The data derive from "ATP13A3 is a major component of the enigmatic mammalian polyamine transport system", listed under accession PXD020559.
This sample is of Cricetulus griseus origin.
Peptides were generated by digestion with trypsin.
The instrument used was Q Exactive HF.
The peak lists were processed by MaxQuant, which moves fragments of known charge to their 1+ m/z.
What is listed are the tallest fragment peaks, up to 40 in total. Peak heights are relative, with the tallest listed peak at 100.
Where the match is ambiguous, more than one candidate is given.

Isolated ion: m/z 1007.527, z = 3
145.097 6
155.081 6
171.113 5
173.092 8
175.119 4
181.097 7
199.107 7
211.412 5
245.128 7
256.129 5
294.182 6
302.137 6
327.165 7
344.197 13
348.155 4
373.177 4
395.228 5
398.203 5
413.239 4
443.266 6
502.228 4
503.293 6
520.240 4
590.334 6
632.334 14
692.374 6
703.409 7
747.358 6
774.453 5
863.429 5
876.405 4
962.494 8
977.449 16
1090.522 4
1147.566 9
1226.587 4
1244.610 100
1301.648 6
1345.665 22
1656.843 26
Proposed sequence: TAEFAPFVVFIAAPTITPGLTEDESLQR - 0.99
Modified residues: none; Monoisotopic mass: 3019.5543 Da; Matched intensity: 85%; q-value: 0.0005; Measured neutral mass: 3019.559 Da
Peak labels:
145.097 6 a2
155.081 6 b2-H2O
171.113 5 GL internal
173.092 8 b2
175.119 4 y1
181.097 7 PT-H2O internal
199.107 7 PT internal
211.412 5 n/a
245.128 7 PF internal
256.129 5 TPG internal
294.182 6 n/a
302.137 6 b3
327.165 7 n/a
344.197 13 PFV internal
348.155 4 AEF internal
373.177 4 n/a
395.228 5 n/a
398.203 5 n/a
413.239 4 PTIT internal
443.266 6 PFVV internal
502.228 4 b5-H2O
503.293 6 y4
520.240 4 b5
590.334 6 PFVVF internal
632.334 14 y5
692.374 6 n/a
703.409 7 n/a
747.358 6 y6
774.453 5 n/a
863.429 5 b8
876.405 4 y7
962.494 8 b9
977.449 16 y8
1090.522 4 y9
1147.566 9 y10
1226.587 4 y11-H2O
1244.610 100 y11
1301.648 6 n/a
1345.665 22 y12
1656.843 26 y15